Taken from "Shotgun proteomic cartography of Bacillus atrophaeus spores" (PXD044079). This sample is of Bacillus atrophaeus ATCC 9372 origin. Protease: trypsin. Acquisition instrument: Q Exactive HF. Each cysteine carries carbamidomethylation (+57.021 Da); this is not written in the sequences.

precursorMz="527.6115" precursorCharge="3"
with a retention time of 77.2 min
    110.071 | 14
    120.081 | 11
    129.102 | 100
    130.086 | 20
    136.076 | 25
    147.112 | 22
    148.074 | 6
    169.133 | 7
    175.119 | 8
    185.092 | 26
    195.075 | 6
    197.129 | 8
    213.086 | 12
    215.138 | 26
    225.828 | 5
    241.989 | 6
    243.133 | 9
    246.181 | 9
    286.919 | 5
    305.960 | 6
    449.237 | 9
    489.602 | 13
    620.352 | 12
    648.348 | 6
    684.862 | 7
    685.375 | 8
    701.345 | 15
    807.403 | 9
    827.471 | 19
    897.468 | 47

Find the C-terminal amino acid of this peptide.
It is lysine (K).

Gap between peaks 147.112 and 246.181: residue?
The difference is 99.069, which corresponds to valine (V), residue mass 99.068.

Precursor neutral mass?
A neutral mass of 1579.813 Da follows from (m/z − 1.00728) × 3.

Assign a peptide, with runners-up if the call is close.
DPETLKPVEYYVK
Confidence in the match: 0.99
Other candidates: none

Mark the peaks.
129.10 [y1-H2O+], 130.09 [y1-NH3+], 136.08 [immonium Y], 147.11 [y1+], 169.13 [int PV-CO], 185.09 [a2+], 195.08 [b2-H2O+], 197.13 [int PV], 213.09 [b2+], 215.14 [int TL], 246.18 [y2+], 449.24 [y7++], 620.35 [y10++], 701.35 [y5+], 897.47 [y7+]

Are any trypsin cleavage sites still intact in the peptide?
No, none.

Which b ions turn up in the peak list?
b2.